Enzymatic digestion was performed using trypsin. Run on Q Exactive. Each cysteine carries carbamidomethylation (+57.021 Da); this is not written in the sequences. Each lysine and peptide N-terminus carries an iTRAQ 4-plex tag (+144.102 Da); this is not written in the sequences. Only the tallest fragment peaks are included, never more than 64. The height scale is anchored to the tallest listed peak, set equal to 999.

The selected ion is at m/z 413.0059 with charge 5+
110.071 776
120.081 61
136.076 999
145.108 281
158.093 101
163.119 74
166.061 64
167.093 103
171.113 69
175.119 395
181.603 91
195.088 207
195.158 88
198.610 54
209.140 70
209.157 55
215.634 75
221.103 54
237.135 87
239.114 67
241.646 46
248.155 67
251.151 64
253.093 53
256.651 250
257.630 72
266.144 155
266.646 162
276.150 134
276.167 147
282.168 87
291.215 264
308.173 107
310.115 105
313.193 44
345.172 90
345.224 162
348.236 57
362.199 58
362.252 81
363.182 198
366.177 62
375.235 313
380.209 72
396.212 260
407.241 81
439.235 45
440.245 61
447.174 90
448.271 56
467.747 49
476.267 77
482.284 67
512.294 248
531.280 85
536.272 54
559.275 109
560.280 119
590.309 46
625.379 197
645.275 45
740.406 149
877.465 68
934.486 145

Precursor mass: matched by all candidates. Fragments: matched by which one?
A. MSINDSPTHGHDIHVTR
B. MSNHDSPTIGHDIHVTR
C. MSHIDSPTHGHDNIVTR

A - MSINDSPTHGHDIHVTR.

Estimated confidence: 99%
Marked peaks: y_1 = 175.119, y_2 = 276.167, y_3 = 375.235, y_4 = 512.294, y_4++ = 256.651, y_5 = 625.379, y_5++ = 313.193, y_6 = 740.406, y_7 = 877.465, y_7++ = 439.235, y_8 = 934.486, y_8++ = 467.747, y_9++ = 536.272, b_1 = 276.150, b_2 = 363.182, b_3 = 476.267, b_4 = 590.309, y_1-NH3 = 158.093, b_2-H2O = 345.172, a_1 = 248.155, a_3 = 448.271, internal HG-CO = 167.093, internal HG = 195.088, internal HV-CO = 209.140, internal TH-H2O = 221.103, internal HV = 237.135, internal TH = 239.114, internal IH = 251.151, internal HD = 253.093, internal GHD = 310.115, internal HDI = 366.177, internal HGHD = 447.174, internal PTHGHD = 645.275, Imm-H = 110.071, whole tag = 145.108